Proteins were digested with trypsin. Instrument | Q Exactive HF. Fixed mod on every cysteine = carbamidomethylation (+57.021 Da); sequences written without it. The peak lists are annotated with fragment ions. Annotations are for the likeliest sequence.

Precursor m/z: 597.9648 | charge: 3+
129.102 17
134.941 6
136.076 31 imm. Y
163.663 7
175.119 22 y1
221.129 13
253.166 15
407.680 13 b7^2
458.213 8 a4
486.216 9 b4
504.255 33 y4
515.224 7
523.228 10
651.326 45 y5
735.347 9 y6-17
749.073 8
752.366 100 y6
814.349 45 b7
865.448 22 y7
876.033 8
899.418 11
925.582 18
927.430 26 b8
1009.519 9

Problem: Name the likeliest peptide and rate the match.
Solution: YQGHNVDIITFNQSR [99%]

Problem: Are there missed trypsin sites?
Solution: No, none.

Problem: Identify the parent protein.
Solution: UTP--glucose-1-phosphate uridylyltransferase (ASPBRDRAFT_59659, A0A1L9U4G0), residues 193 to 207.

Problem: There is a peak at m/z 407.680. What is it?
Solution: m/z 407.680 corresponds to b7^2, i.e. the first 7 residues (YQGHNVD), charge 2+.